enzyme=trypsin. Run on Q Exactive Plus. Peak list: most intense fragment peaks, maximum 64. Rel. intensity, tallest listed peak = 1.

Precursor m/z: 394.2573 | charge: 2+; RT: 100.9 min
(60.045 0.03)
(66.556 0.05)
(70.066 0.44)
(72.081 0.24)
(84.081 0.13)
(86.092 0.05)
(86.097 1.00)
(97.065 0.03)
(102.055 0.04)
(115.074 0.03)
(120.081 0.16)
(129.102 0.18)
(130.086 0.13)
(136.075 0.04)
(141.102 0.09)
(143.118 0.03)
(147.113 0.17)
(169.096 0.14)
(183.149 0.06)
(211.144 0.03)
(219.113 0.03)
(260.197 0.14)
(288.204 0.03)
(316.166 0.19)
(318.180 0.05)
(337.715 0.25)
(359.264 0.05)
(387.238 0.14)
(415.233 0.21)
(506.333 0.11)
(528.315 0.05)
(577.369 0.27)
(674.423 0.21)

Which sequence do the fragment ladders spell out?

The neutral mass calculated from the precursor m/z 394.2573 and charge 2+ is 786.500 Da.

y ladder from the C-terminus, baseline water + proton = 19.018:
y1 147.113: +128.095 = K
y2 260.197: +113.084 = L/I
y3 359.264: +99.067 = V
y4 506.333: +147.069 = F
y5 577.369: +71.036 = A
y6 674.423: +97.054 = P
Last y ion to whole peptide (MH+): 113.08 = L/I

The b ions, taken from the N-terminus, build up from a proton (1.007):
b2 211.144: +210.137 = possibly L/I + P (order not shown)
b 528.315: +317.171 = a gap, left open
End of the b ladder to MH+ - H2O: 241.18 = possibly K + L/I (order not shown)

The matched peptide reads LPAFVLK and has a calculated mass of 786.500 Da. Caveat: nothing in these steps tells L from I.

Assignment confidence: very high
Assigned peaks: imm. P 70.07 | imm. V 72.08 | imm. K-NH3 84.08 | imm. L/I 86.10 | imm. F 120.08 | y1-H2O 129.10 | y1-NH3 130.09 | internal PA-CO 141.10 | y1 147.11 | internal PA 169.10 | a2 183.15 | b2 211.14 | internal AF 219.11 | y2 260.20 | internal PAF 316.17 | internal AFV 318.18 | y6++ 337.72 | y3 359.26 | internal PAFV 415.23 | y4 506.33 | b5 528.32 | y5 577.37 | y6 674.42